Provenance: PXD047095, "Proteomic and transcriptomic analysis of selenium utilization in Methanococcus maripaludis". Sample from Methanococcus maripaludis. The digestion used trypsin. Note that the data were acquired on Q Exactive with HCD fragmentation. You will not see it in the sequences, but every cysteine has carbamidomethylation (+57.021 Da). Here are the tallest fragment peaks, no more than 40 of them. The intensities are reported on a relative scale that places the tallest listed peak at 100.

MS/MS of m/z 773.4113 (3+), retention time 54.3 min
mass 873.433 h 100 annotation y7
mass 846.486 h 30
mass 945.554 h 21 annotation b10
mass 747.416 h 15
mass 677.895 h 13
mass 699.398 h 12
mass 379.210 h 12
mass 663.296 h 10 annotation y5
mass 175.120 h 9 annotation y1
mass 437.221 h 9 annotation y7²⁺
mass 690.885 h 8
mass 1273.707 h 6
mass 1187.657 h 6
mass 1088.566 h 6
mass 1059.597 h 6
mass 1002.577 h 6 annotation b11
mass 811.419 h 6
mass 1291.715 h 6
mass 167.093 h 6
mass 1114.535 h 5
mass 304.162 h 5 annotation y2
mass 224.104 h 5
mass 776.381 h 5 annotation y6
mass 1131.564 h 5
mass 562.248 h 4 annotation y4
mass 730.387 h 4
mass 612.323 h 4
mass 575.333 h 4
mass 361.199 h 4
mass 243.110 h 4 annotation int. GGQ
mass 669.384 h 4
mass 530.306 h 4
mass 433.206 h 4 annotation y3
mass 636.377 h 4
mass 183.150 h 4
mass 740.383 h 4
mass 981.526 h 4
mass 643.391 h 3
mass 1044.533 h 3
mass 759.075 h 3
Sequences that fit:
#1 AIHPVTAVVGGQSK[Succinyl]PLTEEER (speculative)
Neutral mass: 2317.212 Da